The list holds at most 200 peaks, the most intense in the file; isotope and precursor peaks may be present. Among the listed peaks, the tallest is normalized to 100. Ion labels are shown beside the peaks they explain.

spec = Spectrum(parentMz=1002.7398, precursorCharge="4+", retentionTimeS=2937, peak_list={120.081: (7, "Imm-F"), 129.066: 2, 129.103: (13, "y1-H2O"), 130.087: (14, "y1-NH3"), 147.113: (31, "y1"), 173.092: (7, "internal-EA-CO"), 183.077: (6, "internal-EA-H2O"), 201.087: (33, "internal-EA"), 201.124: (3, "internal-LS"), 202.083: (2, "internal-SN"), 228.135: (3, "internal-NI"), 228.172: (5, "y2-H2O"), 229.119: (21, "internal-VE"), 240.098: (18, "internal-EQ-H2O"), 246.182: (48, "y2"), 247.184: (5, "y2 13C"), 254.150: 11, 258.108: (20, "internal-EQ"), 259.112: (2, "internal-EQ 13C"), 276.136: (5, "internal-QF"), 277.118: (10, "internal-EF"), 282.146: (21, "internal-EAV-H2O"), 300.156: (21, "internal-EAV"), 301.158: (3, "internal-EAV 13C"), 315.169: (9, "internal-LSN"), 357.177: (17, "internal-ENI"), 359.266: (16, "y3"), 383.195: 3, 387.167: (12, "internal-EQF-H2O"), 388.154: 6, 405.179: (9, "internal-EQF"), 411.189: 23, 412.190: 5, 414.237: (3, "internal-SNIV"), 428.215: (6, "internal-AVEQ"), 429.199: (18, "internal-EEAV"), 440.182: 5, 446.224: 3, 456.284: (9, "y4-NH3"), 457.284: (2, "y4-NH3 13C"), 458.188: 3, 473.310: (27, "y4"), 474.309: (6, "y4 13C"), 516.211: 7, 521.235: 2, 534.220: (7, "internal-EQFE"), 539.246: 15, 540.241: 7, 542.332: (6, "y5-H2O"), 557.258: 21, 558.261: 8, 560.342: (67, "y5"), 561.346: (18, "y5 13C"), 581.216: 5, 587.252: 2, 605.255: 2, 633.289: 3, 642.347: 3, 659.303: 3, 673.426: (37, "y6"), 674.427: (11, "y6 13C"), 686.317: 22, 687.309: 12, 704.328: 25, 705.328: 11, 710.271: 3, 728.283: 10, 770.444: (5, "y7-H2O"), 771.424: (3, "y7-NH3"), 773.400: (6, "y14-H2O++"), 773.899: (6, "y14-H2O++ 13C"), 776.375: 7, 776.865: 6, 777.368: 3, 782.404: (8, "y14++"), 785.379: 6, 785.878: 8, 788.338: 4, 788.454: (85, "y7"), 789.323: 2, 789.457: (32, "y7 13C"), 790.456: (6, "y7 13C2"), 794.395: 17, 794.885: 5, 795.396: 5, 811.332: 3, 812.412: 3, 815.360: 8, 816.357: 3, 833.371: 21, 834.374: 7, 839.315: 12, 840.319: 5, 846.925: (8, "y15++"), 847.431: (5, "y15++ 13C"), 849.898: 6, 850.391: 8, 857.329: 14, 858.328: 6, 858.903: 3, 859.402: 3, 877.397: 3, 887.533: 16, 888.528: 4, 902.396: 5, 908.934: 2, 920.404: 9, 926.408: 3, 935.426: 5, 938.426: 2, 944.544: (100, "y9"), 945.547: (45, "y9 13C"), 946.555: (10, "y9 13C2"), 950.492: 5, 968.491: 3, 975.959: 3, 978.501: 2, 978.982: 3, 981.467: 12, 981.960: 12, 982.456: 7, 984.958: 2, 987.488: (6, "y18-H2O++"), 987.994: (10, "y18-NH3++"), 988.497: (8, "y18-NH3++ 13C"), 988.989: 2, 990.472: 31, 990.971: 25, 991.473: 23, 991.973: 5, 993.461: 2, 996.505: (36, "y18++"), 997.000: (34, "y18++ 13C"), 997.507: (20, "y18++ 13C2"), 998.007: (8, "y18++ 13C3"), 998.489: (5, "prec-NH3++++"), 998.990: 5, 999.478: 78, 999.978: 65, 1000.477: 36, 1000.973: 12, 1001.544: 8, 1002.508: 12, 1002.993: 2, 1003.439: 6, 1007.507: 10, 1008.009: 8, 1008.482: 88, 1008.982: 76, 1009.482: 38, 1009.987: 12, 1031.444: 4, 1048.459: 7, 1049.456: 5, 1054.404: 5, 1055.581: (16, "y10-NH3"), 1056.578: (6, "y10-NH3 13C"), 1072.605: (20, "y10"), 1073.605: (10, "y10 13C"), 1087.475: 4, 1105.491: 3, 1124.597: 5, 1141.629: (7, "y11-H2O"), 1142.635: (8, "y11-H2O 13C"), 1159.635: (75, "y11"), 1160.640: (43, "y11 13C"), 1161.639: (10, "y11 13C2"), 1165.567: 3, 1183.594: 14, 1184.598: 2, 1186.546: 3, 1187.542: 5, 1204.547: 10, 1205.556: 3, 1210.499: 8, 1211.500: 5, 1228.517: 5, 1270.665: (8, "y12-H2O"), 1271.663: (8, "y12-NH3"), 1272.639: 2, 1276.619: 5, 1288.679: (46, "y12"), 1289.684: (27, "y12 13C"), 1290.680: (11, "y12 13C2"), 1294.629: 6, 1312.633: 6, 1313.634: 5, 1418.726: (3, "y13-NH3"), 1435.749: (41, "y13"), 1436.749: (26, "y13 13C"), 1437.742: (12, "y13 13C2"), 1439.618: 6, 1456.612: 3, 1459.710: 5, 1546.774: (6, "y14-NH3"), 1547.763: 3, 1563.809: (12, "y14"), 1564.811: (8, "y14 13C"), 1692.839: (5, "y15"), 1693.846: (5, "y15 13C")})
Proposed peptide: AVRENIEEFAM[Oxidation]GPEEAVKEAVEQFESQGVDLSNIVK
Match probability: 90%
Other contenders: none
PTMs: oxidation on M11; Molecular formula: C173H275N45O62S; Theoretical neutral mass: 4006.9470 Da; Precursor error: -4.2 ppm; Intensity explained: 55%; Bonds covered: 15 of 35; Protein: Armadillo repeat-containing protein 6 (ARMC6, Q6NXE6); Taxon: Homo sapiens; Observed mass: 4006.930 Da; Order not fixed by the main ion series: A1-K18, E19-V21, G28-V29

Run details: Sample species: Homo sapiens. The spectra were recorded with HCD fragmentation.